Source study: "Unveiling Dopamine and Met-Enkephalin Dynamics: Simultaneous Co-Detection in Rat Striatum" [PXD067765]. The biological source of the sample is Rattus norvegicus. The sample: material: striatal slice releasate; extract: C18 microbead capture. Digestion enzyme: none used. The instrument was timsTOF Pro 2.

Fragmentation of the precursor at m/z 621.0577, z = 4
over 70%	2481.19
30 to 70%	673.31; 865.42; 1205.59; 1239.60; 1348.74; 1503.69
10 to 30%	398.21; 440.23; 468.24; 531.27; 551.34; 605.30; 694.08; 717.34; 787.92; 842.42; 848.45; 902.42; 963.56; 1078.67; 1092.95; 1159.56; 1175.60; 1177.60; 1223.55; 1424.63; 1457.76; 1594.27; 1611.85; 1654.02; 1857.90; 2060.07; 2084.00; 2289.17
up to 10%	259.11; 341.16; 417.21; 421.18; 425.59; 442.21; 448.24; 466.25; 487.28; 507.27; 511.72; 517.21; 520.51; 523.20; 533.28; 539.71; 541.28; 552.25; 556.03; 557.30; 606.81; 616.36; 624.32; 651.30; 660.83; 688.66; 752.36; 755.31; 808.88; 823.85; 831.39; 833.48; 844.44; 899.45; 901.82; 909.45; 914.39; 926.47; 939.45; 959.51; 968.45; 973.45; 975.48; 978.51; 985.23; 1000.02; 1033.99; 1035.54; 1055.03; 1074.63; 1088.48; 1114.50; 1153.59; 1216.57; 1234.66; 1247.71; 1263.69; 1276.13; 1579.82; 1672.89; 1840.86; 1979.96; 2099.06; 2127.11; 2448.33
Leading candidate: LFHPEQLITGKEDAANNYARGH
Chance of being right: 99%
Close rivals: none close
Mods: none
Mass error: -7.2 ppm
Share of listed intensity explained: 42%
Bonds covered: 13 of 21
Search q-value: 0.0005
Fragment ions: 440.23 is y4+, 717.34 is y6+, 831.39 is y7+, 902.42 is y8+, 973.45 is y9+, 1088.48 is y10+, 673.31 is y12++, 1503.69 is y14+, 808.88 is y15++, 865.42 is y16++, 1857.90 is y17+, 2084.00 is y19+, 556.03 is y20++++, 398.21 is b3+, 624.32 is b5+, 752.36 is b6+, 978.51 is b8+, 1579.82 is b14+, 1840.86 is y17-NH3+, 1033.99 is y19-NH3++, 1175.60 is y21-H2O++, 848.45 is b7-NH3+, 1247.71 is b11-NH3+, 2481.19 is p+, 468.24 is PEQL internal